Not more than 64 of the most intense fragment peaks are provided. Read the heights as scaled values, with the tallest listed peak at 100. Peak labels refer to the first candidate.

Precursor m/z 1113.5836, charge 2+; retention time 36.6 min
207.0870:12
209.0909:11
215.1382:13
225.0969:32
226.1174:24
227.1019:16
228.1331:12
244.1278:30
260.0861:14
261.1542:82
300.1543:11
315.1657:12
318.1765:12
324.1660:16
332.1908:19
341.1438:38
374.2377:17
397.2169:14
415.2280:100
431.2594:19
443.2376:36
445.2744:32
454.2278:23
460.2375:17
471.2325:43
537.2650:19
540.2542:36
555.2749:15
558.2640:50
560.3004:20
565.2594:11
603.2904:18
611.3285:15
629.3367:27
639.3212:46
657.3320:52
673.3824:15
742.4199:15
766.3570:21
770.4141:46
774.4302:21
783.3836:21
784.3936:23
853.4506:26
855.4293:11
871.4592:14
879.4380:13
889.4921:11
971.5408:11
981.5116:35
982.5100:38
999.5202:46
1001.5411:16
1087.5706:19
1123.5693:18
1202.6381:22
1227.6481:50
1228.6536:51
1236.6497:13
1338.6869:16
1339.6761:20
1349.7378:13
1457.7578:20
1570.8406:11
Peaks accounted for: [(261.1542, "y2"), (374.2377, "y3"), (445.2744, "y4"), (560.3004, "y5"), (673.3824, "y6"), (774.4302, "y7"), (1227.6481, "y11"), (471.2325, "b4"), (558.2640, "b5"), (657.3320, "b6"), (770.4141, "b7"), (871.4592, "b8"), (999.5202, "b9"), (244.1278, "y2-NH3"), (1338.6869, "y12-NH3"), (540.2542, "b5-H2O"), (639.3212, "b6-H2O"), (853.4506, "b8-H2O"), (981.5116, "b9-H2O"), (443.2376, "a4"), (629.3367, "a6"), (742.4199, "a7"), (207.0870, "HS-H2O internal"), (209.0909, "PE-H2O internal"), (215.1382, "LT internal"), (225.0969, "HS internal"), (226.1174, "QP internal"), (227.1019, "PE internal"), (228.1331, "NL internal"), (300.1543, "LDA internal"), (324.1660, "HSV internal"), (341.1438, "PEN internal"), (454.2278, "PENL internal"), (555.2749, "PENLT internal"), (982.5100, "b9-H2O 13C"), (1228.6536, "y11 13C")]
Sequence: YGIHSVLTQPENLTLDAINK
Certainty: 99%
Molecular formula: C99H160N26O32; Matched intensity: 67%; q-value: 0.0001; Species: Flavobacterium johnsoniae; Order taken from the database: Y1-H4, P10-L13, N19-K20

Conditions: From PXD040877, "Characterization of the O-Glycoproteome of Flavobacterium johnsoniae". The sample was prepared from Flavobacterium johnsoniae UW101. Sample conditions: strain: UW101; material: soluble fraction; extract: SDS-PAGE gel bands, trypsin digest. Digestion of the proteins employed trypsin. The instrument was Orbitrap Fusion Lumos.